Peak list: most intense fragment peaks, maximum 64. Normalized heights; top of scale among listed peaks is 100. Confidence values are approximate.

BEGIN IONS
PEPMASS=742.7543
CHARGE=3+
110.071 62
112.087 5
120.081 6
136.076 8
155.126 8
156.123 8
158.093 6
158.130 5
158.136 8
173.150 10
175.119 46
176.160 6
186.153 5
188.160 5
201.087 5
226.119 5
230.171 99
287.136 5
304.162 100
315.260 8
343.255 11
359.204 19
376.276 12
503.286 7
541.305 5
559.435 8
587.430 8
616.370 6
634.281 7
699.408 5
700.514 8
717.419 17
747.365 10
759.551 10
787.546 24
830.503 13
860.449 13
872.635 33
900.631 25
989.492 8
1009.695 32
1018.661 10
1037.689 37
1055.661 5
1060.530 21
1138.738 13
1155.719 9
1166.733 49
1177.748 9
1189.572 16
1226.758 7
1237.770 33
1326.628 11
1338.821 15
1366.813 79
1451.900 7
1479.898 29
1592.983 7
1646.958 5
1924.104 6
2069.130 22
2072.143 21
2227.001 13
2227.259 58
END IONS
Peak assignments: y1 +R = 175.119 | y2 +E = 304.162 | y5 +QSD = 634.281 | y6 +L = 747.365 | y7 +L = 860.449 | y8 +E = 989.492 | y9 +A = 1060.530 | y10 +E = 1189.572 | y11 +H = 1326.628 | b1 +[+229.1629]-L = 343.255 | b2 +K[+229.1629] = 700.514 | b3 +S = 787.546 | b4 +L = 900.631 | b5 +H = 1037.689 | b6 +E = 1166.733 | b7 +A = 1237.770 | b8 +E = 1366.813 | b9 +L = 1479.898 | b10 +L = 1592.983 | y1-17 = 158.093 | y2-17 = 287.136 | a1 = 315.260 | a3 = 759.551 | a4 = 872.635 | a5 = 1009.695 | a6 = 1138.738 | a8 = 1338.821 | a9 = 1451.900 | EA internal = 201.087 | immonium H = 110.071 | immonium R-17 = 112.087 | whole tag = 230.171
Matches:
#1 [+229.1629]-LK[+229.1629]SLHEAELLQSDER | secure, 99%
Molecular formula: C91[13C]8H166N24[15N]2O31
Calculated monoisotopic mass: 2225.2421 Da
Mass error: -0.5 ppm
Explained intensity: 71%
Cleavages seen: 12 of 14
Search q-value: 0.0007
From protein: Centrosomal protein of 131 kDa (CEP131, Q9UPN4)
Species: Homo sapiens
Precursor neutral mass: 2225.241 Da
Order not fixed by the main ion series: Q11-D13

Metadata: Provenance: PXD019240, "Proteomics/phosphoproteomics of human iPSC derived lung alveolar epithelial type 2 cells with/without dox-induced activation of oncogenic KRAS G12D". The material is from Homo sapiens. Experimental condition: strain: iPSC line with NKX2-1 GFP and SFTPC tdTomato reporters; material: iPSC-derived alveolar epithelial type 2 cells; genotype: doxycycline-inducible KRAS G12D in AAVS1; extract: whole proteome; tmt mix: doxycycline vs vehicle. Proteins were cut into peptides with trypsin. Recorded on Q Exactive HF-X. The software merged each recognised isotope cluster into one peak at charge 1.